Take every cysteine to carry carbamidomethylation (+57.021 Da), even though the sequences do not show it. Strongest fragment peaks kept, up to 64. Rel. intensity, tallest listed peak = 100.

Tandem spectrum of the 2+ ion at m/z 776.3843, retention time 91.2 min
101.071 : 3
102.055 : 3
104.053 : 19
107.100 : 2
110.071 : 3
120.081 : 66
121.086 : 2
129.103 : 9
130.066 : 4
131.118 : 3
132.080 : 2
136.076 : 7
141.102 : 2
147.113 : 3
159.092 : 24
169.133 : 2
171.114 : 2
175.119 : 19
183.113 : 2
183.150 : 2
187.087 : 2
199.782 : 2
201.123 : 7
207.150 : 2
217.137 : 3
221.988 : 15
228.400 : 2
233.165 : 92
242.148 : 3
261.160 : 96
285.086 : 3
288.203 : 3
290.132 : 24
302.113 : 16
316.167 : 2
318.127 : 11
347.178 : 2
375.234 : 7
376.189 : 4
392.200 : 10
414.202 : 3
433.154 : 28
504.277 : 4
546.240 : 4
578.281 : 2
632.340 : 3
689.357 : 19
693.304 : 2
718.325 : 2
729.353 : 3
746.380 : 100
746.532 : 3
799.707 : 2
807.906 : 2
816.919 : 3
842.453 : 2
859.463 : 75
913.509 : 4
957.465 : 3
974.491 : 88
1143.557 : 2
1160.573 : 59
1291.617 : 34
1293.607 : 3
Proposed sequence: FLMWDIGGQESLR [very high]
PTMs: none
Calculated mass: 1550.7551 Da
Mass error: -0.7 ppm
Fragment ions: 101.071 = Imm-Q; 102.055 = Imm-E; 104.053 = Imm-M; 120.081 = Imm-F; 121.086 = Imm-F isotope; 159.092 = Imm-W; 171.114 = IG internal; 175.119 = y1; 183.113 = SL-H2O internal; 201.123 = SL internal; 233.165 = a2; 261.160 = b2; 288.203 = y2; 290.132 = MW-CO internal; 302.113 = WD internal; 318.127 = MW internal; 375.234 = y3; 392.200 = b3; 433.154 = MWD internal; 504.277 = y4; 546.240 = LMWD internal; 578.281 = b4; 632.340 = y5; 689.357 = y6; 693.304 = b5; 729.353 = y7-NH3; 746.380 = y7; 859.463 = y8; 957.465 = y9-NH3; 974.491 = y9; 1143.557 = y10-NH3; 1160.573 = y10; 1291.617 = y11

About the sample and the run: Derived from Homo sapiens. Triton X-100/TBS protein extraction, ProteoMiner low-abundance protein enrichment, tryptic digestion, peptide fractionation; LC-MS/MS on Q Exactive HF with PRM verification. Recorded for this sample: material: kidney tissue; method: LC-MS/MS, Q Exactive HF. The protease used was trypsin. Fragmentation type: HCD.